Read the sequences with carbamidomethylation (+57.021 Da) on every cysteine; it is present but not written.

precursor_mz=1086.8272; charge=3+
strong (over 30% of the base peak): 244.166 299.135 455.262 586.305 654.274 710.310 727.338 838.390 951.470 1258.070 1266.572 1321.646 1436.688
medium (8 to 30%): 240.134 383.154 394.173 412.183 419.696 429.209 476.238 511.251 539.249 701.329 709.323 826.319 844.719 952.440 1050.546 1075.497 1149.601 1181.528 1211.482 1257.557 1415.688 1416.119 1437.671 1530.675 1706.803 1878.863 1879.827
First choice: GSLGNP[+15.9949]GQP[+15.9949]GPDGVDGDNGVDGDVVIHDMPNPK, 70%; else anything else, 30%
Measured neutral mass: 3257.460 Da
Peak labels:
244.166,y2
455.262,y4
586.305,y5
701.329,y6
838.390,y7
419.696,y7²⁺
951.470,y8
476.238,y8²⁺
1050.546,y9
1149.601,y10
1321.646,y12
1436.688,y13
1706.803,y16
1878.863,y18
1075.497,y21²⁺
1181.528,y23²⁺
1266.572,y25²⁺
429.209,b5
727.338,b8
1257.557,y25-H2O²⁺
1258.070,y25-NH3²⁺
240.134,b3-H2O
412.183,b5-NH3
709.323,b8-H2O
710.310,b8-NH3
299.135,internal-P[+15.9949]GQ
383.154,internal-P[+15.9949]GPD
539.249,internal-P[+15.9949]GPDGV

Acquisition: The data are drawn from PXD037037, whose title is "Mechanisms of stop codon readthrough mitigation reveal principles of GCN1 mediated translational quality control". The study's record names Caenorhabditis elegans and Homo sapiens. Protease used: trypsin. Fragmentation was carried out by HCD, with Q Exactive HF as the instrument.